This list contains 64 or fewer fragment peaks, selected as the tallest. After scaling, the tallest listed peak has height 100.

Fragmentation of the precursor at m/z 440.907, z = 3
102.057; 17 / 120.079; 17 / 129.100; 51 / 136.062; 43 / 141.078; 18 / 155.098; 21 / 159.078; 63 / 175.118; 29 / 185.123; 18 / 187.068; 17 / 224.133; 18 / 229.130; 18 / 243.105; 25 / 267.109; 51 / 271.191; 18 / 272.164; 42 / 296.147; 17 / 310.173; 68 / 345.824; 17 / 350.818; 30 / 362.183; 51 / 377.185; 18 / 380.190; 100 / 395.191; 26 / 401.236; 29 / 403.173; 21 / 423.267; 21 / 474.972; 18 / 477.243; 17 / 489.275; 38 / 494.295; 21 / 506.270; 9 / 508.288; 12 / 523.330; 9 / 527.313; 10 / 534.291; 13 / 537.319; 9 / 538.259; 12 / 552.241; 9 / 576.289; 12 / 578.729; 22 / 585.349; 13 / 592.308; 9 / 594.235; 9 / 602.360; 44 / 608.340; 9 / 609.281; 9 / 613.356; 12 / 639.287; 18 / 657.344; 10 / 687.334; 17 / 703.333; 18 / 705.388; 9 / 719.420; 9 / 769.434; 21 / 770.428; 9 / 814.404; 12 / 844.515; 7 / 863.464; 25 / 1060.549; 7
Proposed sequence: HEIPGGQLSNLR
Posterior probability: 0.99
Interpreted peaks: 380.19 b3+, 267.11 b2+, 362.18 b3-H2O+, 602.36 y5+, 489.28 y4+, 175.12 y1+, 769.43 y7-H2O+, 296.15 b6++, 477.24 b4+

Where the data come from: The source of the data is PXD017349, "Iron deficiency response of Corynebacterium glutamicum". The origin of the sample is Corynebacterium glutamicum ATCC 13032. The sample: strain: ATCC 13032; genotype: wild type; material: cells; medium: glucose minimal medium; time: late exponential phase; treatment: regular iron; dose: 36 µM iron. Proteins were proteolysed with trypsin. MS instrument: TripleTOF 6600.